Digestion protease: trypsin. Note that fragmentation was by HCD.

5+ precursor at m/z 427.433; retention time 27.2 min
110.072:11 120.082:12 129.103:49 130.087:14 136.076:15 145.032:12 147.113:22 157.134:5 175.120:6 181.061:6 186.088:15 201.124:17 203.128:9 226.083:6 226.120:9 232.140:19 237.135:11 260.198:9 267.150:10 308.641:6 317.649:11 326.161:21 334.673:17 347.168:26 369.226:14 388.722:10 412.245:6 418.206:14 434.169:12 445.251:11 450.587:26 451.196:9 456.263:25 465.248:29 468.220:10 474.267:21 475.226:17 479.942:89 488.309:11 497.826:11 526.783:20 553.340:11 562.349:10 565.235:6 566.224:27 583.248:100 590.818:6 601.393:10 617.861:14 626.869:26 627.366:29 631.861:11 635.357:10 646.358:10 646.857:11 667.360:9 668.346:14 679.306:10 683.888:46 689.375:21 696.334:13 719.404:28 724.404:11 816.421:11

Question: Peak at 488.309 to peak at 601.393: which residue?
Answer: Gap of 113.084 observed, consistent with residue mass 113.084 for leucine or isoleucine (L/I).

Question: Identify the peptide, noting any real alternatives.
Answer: [Gln->pyro-Glu]-QNNKDIANEEHKKIEVLK
Confidence: almost certain

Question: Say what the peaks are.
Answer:
  583.248 b5
  479.942 y12+++
  129.103 y1-H2O
  683.888 y11++
  627.366 y10++ M+1
  719.404 y12++
  566.224 b5-NH3
  626.869 y10++
  456.263 y11+++
  147.113 y1
  186.088 internal-AN
  130.087 y1-NH3
  617.861 y10-H2O++
  696.334 b6
  553.340 y9-H2O++
  488.309 y4
  497.826 y8++
  110.072 imm. H
  679.306 b6-NH3
  601.393 y5
  468.220 b4
  562.349 y9++
  260.198 y2
  451.196 b4-NH3
  565.235 b5-H2O
  226.083 b2

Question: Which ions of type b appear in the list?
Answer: b2, b4, b5 and b6.

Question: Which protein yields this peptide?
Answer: Testis-expressed protein 9 (TEX9, Q8N6V9), residues 318 to 335.

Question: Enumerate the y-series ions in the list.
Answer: y1, y2, y4, y5, y8, y9, y10, y11 and y12.

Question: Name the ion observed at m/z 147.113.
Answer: The ion at m/z 147.113 is y1, corresponding to the last residue (K), charge 1+.